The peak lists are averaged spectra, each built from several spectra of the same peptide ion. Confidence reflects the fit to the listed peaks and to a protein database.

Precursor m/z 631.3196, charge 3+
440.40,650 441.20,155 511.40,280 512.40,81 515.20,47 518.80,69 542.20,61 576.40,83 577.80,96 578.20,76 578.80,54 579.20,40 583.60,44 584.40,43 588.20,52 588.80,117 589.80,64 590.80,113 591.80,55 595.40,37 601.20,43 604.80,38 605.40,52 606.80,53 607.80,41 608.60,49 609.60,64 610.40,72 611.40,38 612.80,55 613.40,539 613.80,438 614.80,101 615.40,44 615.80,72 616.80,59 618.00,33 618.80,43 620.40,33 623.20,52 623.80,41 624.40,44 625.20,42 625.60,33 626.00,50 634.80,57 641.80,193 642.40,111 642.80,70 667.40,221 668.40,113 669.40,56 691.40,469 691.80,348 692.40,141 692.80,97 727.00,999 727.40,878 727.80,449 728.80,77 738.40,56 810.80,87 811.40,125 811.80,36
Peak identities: 440.40: y4 | 511.40: y5 | 610.40: y6 | 667.40: y7 | 588.80: y19+++ | 613.40: b13++ | 641.80: b14++ | 691.40: b15++ | 727.00: b16++ | 577.80: b12++ or y13++ | 441.20: y4 13C | 512.40: y5 13C | 611.40: y6 13C | 668.40: y7 13C
Best candidate: KAAHDTDMAAAAAGVAPAPR
Match confidence: probable
Theoretical neutral mass: 1890.9370 Da
Backbone bonds with an ion: 5 of 19

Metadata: The specimen is from Danio rerio. MS2 fragmentation method: CID. Fragment masses are of low resolution, good to about 0.5 m/z.